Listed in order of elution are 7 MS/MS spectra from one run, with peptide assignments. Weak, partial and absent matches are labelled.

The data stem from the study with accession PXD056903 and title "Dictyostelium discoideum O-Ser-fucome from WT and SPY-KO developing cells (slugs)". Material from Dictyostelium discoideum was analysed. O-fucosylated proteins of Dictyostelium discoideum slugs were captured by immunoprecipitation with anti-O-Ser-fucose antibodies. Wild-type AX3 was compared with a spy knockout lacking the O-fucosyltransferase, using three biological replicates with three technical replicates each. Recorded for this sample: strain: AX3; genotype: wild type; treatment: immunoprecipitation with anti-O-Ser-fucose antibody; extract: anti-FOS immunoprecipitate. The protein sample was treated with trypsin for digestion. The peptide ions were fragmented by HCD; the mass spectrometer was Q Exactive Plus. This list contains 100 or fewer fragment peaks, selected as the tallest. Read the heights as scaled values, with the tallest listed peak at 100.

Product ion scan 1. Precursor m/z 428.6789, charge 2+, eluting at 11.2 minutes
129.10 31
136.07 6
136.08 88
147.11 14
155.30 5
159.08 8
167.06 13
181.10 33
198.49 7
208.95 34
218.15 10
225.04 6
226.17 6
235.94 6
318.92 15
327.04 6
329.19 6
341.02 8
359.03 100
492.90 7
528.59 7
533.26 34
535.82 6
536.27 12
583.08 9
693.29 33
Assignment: YC(+57.02)ADEAK [0.75]; alternatively other [0.25]
Observed mass: 855.343 Da
Marked peaks:
y1	147.11
y2	218.15
y5	533.26
y6	693.29
y1-H2O	129.10
y3-H2O	329.19
imm(Y)	136.08

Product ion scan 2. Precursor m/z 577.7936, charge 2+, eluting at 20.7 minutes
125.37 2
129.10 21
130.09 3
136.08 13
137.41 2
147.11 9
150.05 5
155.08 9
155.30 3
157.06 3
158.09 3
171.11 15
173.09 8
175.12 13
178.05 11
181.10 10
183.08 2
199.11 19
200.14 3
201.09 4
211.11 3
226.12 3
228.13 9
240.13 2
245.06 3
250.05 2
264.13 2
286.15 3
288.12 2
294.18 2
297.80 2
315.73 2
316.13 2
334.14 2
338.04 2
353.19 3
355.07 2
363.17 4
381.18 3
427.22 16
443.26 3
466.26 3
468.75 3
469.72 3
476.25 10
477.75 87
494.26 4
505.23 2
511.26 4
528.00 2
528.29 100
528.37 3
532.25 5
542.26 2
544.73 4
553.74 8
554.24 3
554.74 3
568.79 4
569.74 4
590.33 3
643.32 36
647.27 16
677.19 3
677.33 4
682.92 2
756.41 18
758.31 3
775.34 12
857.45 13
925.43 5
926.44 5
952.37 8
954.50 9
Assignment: EAPTIDPQQR [0.98]
Modifications: none | Chemical formula: C48H79N15O18 | Cleavages seen: 6 of 9 | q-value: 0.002 | Observed mass: 1153.573 Da
Marked peaks:
y1	175.12
y4	528.29
y5	643.32
y6	756.41
y7	857.45
y8	954.50
y8²⁺	477.75
b2	201.09
y1-NH3	158.09
y2-NH3	286.15
y4-NH3	511.26
y8-H2O²⁺	468.75
b2-H2O	183.08
b4-H2O	381.18
b5-H2O	494.26
a2	173.09
parent-H2O²⁺	568.79
int(PT-CO)	171.11
int(PT-H2O)	181.10
int(PT)	199.11
int(PQ)	226.12
int(PTID)	427.22

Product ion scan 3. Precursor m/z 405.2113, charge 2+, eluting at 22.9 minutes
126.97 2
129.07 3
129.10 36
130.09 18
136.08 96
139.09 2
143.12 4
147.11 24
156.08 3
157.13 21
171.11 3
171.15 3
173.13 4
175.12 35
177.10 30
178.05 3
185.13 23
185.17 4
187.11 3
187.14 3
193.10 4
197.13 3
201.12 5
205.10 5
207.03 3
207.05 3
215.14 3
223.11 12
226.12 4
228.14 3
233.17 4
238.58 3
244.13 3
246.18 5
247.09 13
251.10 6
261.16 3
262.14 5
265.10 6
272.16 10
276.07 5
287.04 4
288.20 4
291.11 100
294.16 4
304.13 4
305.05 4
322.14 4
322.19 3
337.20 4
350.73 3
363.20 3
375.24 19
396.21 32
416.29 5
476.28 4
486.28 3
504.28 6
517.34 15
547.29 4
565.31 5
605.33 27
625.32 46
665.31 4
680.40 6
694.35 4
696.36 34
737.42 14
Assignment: GFTESIR [0.30]; alternatively GFTESLR [0.30]; alternatively other [0.40]
Observed mass: 808.408 Da
Marked peaks, assuming the first:
y1	175.12
y2	288.20
y3	375.24
y4	504.28
y5	605.33
b2	205.10
y4-NH3²⁺	244.13
y5-H2O²⁺	294.16
a2	177.10
parent-H2O²⁺	396.21
Probable co-eluting peptide: AGYTGLVK (2+, m/z 404.73): b2 129.07, y1 147.11, y2 246.18, y4 416.29, y5 517.34, y6 680.40, y7 737.42

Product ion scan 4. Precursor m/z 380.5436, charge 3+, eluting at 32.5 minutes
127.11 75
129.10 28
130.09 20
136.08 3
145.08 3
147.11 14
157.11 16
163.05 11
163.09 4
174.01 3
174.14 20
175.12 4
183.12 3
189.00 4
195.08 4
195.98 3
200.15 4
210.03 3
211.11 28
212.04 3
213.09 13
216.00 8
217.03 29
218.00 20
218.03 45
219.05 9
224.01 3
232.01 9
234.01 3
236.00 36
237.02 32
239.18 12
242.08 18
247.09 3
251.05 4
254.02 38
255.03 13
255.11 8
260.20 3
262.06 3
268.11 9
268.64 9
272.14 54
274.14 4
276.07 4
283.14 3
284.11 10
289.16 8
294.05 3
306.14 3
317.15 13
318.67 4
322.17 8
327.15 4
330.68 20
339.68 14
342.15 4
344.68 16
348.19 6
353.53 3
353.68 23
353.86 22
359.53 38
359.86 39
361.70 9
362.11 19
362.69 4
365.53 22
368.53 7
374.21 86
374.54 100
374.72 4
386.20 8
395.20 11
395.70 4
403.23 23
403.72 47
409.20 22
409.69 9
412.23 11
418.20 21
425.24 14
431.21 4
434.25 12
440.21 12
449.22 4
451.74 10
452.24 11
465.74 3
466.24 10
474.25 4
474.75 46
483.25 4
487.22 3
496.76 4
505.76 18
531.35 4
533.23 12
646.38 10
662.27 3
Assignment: no reliable match
Observed mass: 1138.609 Da

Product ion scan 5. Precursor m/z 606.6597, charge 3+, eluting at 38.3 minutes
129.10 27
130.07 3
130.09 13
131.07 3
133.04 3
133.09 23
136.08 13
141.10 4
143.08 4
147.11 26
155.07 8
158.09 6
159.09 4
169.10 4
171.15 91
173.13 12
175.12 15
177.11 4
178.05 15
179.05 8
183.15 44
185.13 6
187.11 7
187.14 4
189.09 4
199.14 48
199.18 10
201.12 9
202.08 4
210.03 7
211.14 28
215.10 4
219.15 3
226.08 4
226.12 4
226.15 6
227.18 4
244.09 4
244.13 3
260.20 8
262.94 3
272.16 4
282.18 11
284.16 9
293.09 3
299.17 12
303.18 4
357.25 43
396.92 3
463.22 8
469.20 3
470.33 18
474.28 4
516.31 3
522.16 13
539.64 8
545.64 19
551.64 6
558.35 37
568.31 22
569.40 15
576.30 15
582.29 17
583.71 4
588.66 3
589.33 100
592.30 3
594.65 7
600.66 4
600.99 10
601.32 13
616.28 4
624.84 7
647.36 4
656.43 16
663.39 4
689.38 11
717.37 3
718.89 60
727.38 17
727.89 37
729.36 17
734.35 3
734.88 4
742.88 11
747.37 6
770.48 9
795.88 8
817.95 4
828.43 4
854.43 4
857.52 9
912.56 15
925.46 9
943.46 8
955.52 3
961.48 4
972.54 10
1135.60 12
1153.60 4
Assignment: ENDKIFVDSNSVLPIK [0.99]
Modifications: none | Chemical formula: C81H132N20O27 | Cleavages seen: 11 of 15 | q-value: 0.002 | Observed mass: 1816.957 Da
Marked peaks:
y1	147.11
y2	260.20
y3	357.25
y4	470.33
y5	569.40
y6	656.43
y7	770.48
y8	857.52
y9	972.54
b2	244.09
b6	747.37
y1-H2O	129.10
y1-NH3	130.09
y9-NH3	955.52
y11-NH3²⁺	601.32
b2-H2O	226.08
b4-H2O	469.20
b5-H2O	582.29
b6-H2O	729.36
b7-H2O	828.43
b8-H2O	943.46
b11-H2O²⁺	616.28
parent-H2O³⁺	600.66
parent-NH3³⁺	600.99

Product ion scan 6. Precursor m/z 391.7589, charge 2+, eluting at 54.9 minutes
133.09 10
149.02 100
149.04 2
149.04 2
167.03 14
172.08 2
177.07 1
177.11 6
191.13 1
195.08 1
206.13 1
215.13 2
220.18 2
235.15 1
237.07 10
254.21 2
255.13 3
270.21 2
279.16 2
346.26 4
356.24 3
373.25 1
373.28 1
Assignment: unassigned
Observed mass: 781.503 Da

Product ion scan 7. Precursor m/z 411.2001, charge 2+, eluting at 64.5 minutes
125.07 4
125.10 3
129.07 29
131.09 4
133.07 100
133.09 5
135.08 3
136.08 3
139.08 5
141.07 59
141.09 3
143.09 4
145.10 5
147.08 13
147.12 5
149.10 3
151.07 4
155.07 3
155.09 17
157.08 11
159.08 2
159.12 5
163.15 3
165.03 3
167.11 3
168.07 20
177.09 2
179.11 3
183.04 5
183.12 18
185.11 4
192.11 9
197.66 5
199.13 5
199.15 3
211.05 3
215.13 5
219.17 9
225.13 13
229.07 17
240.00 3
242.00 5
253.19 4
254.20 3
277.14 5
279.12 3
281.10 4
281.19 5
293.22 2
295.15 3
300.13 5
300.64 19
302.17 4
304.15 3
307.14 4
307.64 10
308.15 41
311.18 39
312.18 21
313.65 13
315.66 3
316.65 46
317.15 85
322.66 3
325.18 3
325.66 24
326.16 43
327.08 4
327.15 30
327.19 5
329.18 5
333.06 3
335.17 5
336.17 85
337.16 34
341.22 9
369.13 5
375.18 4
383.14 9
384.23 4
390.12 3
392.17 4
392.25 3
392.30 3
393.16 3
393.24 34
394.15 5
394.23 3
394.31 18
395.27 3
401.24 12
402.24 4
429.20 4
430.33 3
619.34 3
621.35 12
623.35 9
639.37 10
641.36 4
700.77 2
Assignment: no confident match
Observed mass: 820.386 Da